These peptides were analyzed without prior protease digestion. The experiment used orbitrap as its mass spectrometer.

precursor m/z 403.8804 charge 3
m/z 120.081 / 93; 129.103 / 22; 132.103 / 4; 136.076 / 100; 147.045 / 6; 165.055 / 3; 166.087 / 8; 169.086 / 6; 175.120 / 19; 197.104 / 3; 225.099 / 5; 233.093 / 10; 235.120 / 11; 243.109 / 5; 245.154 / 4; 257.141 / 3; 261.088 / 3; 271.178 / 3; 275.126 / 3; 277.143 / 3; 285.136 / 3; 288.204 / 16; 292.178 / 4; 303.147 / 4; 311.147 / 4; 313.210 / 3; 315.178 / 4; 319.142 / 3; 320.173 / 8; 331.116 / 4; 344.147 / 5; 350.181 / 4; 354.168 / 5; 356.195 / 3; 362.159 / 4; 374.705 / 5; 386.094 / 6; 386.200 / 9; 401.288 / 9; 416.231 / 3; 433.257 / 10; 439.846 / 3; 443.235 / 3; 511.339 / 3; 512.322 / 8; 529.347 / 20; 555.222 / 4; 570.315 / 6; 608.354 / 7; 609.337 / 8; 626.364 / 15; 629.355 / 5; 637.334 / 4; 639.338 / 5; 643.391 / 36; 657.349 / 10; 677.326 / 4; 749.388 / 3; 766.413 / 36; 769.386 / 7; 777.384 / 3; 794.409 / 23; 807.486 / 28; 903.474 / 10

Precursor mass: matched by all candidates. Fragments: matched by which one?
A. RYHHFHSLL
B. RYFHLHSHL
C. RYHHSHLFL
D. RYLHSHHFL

Which one? D, RYLHSHHFL.

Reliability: firm
Annotated peaks: F immonium = 120.08; y1 = 132.10; Y immonium = 136.08; int. HS-CO = 197.10; int. HS = 225.10; int. HF-CO = 257.14; int. HH = 275.13; int. HF = 285.14; a2 = 292.18; b2-NH3 = 303.15; b2 = 320.17; int. HSH-H2O = 344.15; int. HSH = 362.16; y3 = 416.23; b3 = 433.26; b4 = 570.32; a5 = 629.36; b5-H2O = 639.34; b5 = 657.35; a6 = 766.41; y6 = 777.38; b6 = 794.41